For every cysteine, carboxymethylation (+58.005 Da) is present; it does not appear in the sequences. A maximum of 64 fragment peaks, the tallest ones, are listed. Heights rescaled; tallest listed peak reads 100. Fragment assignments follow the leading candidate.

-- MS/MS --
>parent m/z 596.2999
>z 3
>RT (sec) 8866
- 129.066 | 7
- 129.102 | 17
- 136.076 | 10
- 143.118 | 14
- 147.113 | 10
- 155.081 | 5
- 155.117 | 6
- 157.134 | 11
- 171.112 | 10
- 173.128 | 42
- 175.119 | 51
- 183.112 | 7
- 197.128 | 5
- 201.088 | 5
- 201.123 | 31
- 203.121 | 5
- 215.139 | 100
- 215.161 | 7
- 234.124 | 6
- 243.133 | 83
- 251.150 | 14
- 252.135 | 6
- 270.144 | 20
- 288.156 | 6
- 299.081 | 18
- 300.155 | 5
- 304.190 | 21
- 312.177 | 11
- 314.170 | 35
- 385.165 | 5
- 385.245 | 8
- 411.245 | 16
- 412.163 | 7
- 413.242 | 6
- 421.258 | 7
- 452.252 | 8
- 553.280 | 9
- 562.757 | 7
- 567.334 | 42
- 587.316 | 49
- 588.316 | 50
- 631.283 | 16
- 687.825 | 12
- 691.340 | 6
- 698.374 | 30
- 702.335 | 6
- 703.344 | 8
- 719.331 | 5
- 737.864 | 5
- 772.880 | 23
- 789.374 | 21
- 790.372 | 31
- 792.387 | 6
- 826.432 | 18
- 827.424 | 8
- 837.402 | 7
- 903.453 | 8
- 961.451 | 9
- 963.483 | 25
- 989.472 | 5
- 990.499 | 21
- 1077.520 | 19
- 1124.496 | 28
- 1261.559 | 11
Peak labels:
y1 175.119
y2 312.177
y3 411.245
y5 567.334
y6 698.374
y7 826.432
y8 963.483
y9 1124.496
y9^2 562.757
y10 1261.559
y10^2 631.283
y11^2 687.825
y13^2 772.880
y14^2 837.402
b2 243.133
b3 314.170
b4 413.242
b8 961.451
a2 215.139
a4 385.245
internal AV-CO 143.118
internal AV 171.112
internal EA 201.088
internal LH 251.150
internal HC 299.081
internal EAV 300.155
internal LHC 412.163
Putative peptide: LEAVLHCHQMGVVHR
How sure: very strong
Competing matches: none found
Modified residues: only the fixed ones
Theoretical neutral mass: 1785.8767 Da
Intensity explained: 55%
Bond coverage: 13 of 14
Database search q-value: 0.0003

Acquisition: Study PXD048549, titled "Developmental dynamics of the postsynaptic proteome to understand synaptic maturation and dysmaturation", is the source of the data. The study's record names Callithrix jacchus and Mus musculus. Recorded for this sample: health: normal; time: adult; extract: postsynaptic density fraction. The proteins were cleaved with trypsin. Note that the data were acquired on Q Exactive HF-X with HCD fragmentation.